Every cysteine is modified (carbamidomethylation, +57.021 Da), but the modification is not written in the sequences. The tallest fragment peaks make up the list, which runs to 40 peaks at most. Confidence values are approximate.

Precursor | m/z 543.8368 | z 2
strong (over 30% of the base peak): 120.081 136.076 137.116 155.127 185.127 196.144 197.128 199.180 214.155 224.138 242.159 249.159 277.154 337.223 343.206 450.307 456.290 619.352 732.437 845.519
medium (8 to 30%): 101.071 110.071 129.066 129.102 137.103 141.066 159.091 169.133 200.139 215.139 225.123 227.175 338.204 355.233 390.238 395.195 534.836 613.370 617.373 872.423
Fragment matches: 155.127 y1; 242.159 y2; 343.206 y3; 456.290 y4; 619.352 y5; 732.437 y6; 355.233 b3; 845.519 b7; 137.116 y1-H2O; 224.138 b2-H2O; 225.123 b2-NH3; 337.223 b3-H2O; 338.204 b3-NH3; 450.307 b4-H2O; 613.370 b5-H2O; 101.071 a1; 214.155 a2; 197.128 int. LT-H2O; 199.180 int. LL-CO; 215.139 int. LT; 227.175 int. LL; 249.159 int. LY-CO; 277.154 int. LY; 390.238 int. LLY; 136.076 Imm-Y
Sequences that fit:
#1 QLLLYLTSK[Label:13C(6)15N(2)] [99%]
PTMs: a heavy SILAC label on K9; Chemical formula: C45[13C]6H87N9[15N]2O14; Error: +1.3 ppm; Intensity explained: 73%; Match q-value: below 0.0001; From protein: E3 ubiquitin-protein ligase TRIP12 (TRIP12, Q14669); Protein positions: 1166-1174; Stretches of unproven order: Q1-L3

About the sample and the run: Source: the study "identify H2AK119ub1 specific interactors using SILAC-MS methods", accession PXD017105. Sample from Homo sapiens. Sample details: strain: HEK293T; material: nuclear extract pull-down; extract: mononucleosome pull-down, in-gel digest; bait: H2AK119ub1 mononucleosome and unmodified H2A mononucleosome mixed. The protease here was trypsin. Instrument: Q Exactive, HCD.